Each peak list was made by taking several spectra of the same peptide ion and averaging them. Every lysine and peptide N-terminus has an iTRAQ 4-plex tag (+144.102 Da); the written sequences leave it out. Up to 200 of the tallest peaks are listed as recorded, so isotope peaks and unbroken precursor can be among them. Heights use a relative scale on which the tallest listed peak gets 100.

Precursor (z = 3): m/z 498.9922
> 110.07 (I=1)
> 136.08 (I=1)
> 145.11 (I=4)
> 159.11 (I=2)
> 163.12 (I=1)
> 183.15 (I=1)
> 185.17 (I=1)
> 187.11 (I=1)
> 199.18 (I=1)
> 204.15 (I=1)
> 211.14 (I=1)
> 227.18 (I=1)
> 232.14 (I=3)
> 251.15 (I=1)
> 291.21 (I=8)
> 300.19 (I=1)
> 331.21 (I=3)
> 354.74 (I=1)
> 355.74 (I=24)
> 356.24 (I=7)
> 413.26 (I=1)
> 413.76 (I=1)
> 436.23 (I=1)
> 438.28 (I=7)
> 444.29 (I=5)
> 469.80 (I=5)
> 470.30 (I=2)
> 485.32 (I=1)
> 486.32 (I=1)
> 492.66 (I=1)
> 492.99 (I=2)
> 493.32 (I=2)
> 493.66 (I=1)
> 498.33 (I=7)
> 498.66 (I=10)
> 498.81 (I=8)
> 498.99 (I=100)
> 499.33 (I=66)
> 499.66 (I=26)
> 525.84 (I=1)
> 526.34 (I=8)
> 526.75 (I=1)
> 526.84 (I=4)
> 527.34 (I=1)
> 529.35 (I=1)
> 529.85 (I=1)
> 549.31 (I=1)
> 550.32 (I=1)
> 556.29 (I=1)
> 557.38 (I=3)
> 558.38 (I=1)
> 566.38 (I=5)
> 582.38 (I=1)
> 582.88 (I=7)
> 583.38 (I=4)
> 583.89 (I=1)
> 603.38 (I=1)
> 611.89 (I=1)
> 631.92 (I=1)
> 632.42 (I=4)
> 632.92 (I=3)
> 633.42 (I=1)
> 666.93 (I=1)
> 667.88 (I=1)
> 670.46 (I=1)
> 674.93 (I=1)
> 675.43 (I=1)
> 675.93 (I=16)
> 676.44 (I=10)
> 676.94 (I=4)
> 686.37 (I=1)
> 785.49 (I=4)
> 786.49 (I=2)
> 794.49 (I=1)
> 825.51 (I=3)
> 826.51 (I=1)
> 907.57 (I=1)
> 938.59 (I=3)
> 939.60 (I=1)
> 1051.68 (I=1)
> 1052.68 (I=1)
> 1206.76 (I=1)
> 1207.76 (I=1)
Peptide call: SVIILDKFK
ID confidence: firm, 99%
Bond coverage: 8 of 8
Residues the ladder does not order: none
Ion assignments:
mz,ion
145.11,cleaved tag
199.18,int. II-CO
204.15,a1
227.18,int. II
232.14,b1
291.21,y1
331.21,b2
355.74,y3^2+
356.24,y3^2+ isotope
413.26,y4^2+
413.76,y4^2+ isotope
438.28,y2
444.29,b3
469.80,y5^2+
470.30,y5^2+ isotope
492.99,precursor-H2O^3+
493.32,precursor-H2O^3+ isotope
493.66,precursor-H2O^3+ 2nd isotope
498.99,precursor^3+
499.33,precursor^3+ isotope
499.66,precursor^3+ 2nd isotope
526.34,y6^2+
526.84,y6^2+ isotope
527.34,y6^2+ 2nd isotope
529.35,b7^2+
529.85,b7^2+ isotope
557.38,b4
558.38,b4 isotope
582.88,y7^2+
583.38,y7^2+ isotope
583.89,y7^2+ 2nd isotope
632.42,y8^2+
632.92,y8^2+ isotope
633.42,y8^2+ 2nd isotope
670.46,b5
785.49,b6
786.49,b6 isotope
825.51,y4
826.51,y4 isotope
938.59,y5
939.60,y5 isotope
1051.68,y6
1052.68,y6 isotope

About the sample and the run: The sample was obtained from Plasmodium falciparum. Which fragmentation method? HCD.